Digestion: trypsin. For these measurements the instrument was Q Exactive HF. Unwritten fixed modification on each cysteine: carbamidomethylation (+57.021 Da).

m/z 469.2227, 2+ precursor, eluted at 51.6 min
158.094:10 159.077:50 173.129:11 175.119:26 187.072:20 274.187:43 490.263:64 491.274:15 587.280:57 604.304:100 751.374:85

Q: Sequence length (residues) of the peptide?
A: Length: 8 residues.

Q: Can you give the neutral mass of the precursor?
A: 936.431 Da, the result of (m/z minus 1.00728) times 2.

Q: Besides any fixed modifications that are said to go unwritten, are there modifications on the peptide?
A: No modifications to list.

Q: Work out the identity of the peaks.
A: y1 at 175.119, y2 at 274.187, y4 at 490.263, y5 at 604.304, y6 at 751.374, b2 at 187.072, y1-17 at 158.094, y5-17 at 587.280, a2 at 159.077

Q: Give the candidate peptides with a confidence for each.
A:
#1 GEFNSEVR, 95%
#2 GEFQVSDR, 5%

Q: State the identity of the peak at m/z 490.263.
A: For m/z 490.263, the assignment is y4: the last 4 residues (SEVR), charge 1+.

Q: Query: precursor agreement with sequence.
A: Calculated m/z: 469.2223; error: +0.8 ppm.

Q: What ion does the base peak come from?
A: That peak, m/z 604.304, is y5: the last 5 residues (NSEVR), charge 1+.

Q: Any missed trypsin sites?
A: No site was missed.